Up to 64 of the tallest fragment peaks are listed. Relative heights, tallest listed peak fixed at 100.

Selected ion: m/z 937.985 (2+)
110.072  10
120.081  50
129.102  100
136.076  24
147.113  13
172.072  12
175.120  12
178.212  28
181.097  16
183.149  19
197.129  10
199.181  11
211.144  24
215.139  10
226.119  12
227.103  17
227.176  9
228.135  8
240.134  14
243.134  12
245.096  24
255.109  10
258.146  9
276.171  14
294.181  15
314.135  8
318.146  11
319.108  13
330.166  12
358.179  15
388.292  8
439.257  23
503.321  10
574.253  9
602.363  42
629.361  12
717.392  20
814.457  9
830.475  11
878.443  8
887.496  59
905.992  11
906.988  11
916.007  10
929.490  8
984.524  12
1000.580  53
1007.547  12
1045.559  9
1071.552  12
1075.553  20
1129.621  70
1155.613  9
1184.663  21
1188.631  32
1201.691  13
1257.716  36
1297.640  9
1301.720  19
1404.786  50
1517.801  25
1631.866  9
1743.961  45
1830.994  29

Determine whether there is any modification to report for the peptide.
Yes, namely oxidation on M1.

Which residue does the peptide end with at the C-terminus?
It is lysine (K).

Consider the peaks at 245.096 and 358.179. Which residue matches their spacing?
The peaks are 113.083 apart, matching leucine or isoleucine (L/I) with residue mass 113.084.

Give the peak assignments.
147.11 [y1] | 388.29 [y3] | 503.32 [y4] | 1075.55 [y8] | 1188.63 [y9] | 1301.72 [y10] | 1517.80 [y12] | 245.10 [b2] | 358.18 [b3] | 574.25 [b5] | 129.10 [y1-H2O] | 181.10 [b2-CH4SO] | 294.18 [b3-CH4SO] | 905.99 [parent-CH4SO++] | 330.17 [int. LSE] | 120.08 [imm. F] | 136.08 [imm. Y]

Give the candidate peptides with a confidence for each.
M(ox)PLSEILFDFYDKIK
Conf.: high, 99%

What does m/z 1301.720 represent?
Ion y10 is the peak at m/z 1301.720: the last 10 residues (ILFDFYDKIK), charge 1+.

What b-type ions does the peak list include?
b2, b3 and b5.

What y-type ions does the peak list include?
y1, y3, y4, y8, y9, y10 and y12.